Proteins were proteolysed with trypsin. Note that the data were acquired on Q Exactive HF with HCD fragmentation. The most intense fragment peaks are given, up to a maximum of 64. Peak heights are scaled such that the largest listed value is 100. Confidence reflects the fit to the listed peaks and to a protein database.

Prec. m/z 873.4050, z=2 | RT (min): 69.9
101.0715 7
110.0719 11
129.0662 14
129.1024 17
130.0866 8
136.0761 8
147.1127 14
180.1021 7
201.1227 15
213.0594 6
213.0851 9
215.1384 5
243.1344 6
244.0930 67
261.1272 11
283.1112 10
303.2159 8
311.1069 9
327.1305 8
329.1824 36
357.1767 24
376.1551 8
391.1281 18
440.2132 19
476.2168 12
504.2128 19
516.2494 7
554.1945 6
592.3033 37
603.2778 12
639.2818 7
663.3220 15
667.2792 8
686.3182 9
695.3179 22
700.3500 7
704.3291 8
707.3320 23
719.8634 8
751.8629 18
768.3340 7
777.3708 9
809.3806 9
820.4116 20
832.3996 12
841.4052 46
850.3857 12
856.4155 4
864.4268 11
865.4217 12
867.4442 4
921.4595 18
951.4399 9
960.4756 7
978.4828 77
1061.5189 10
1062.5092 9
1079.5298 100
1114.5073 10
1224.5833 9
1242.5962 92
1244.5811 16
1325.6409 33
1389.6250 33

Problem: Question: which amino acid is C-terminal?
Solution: It is lysine (K).

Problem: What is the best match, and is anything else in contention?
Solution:
1) GADIM[+15.9949]YTGTLDCWRK [0.99]

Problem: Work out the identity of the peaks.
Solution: 147.11 [y1]; 303.22 [y2]; 592.30 [y4]; 707.33 [y5]; 820.41 [y6]; 921.46 [y7]; 978.48 [y8]; 1079.53 [y9]; 1242.60 [y10]; 1389.63 [y11]; 695.32 [y11++]; 751.86 [y12++]; 809.38 [y13++]; 129.07 [b2]; 244.09 [b3]; 357.18 [b4]; 504.21 [b5]; 667.28 [b6]; 768.33 [b7]; 129.10 [y1-H2O]; 130.09 [y1-NH3]; 960.48 [y8-H2O]; 1061.52 [y9-H2O]; 1062.51 [y9-NH3]; 1224.58 [y10-H2O]; 1325.64 [y11-CH4SO]; 663.32 [y11-CH4SO++]; 686.32 [y11-H2O++]; 719.86 [y12-CH4SO++]; 777.37 [y13-CH4SO++]; 440.21 [b5-CH4SO]; 603.28 [b6-CH4SO]; 704.33 [b7-CH4SO]; 101.07 [a2]; 329.18 [a4]; 476.22 [a5]; 639.28 [a6]; 841.41 [prec-CH4SO++]; 215.14 [int. TL]; 261.13 [int. IM[+15.9949]]; 283.11 [int. M[+15.9949]Y-CO]; 311.11 [int. M[+15.9949]Y]; 376.16 [int. DIM[+15.9949]]; 136.08 [immonium Y]

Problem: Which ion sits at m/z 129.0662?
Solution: The ion observed at m/z 129.0662 is b2. It represents the first 2 residues (GA), charge 1+.